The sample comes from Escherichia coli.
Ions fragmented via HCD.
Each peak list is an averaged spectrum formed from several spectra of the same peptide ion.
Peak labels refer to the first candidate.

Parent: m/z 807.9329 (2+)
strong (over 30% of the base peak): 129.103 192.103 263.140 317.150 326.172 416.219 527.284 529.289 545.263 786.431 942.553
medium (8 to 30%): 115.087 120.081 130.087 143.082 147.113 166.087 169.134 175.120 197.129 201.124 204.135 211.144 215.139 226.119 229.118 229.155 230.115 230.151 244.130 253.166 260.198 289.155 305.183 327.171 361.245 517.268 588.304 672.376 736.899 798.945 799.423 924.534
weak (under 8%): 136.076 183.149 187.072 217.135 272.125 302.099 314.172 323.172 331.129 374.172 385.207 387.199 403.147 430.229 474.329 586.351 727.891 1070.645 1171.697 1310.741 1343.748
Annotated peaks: y1 +K 147.113, y2 +L 260.198, y3 +T 361.245, y4 +L 474.329, y8 942.553, y9 +K 1070.645, y10 +T 1171.697, y10++ 586.351, y12 +GD 1343.748, y12++ 672.376, y13++ +E 736.899, b1 +(carb)-V 143.082, b2 +E 272.125, y1-H2O 129.103, y1-NH3 130.087, y8-H2O 924.534, y13-H2O++ 727.891, a1 115.087, a2 244.130, precursor-NH3++ 799.423, int(EGD) 302.099, int(EGDT) 403.147
Leading candidate: (carb)-VEGDTKPELELTLK, 99%
Elemental formula: C70H119N17O26
Matched intensity: 30%
From protein: Small ribosomal subunit protein uS8 (rpsH, P0A7W7)
Residues: 51-64
Organism: Escherichia coli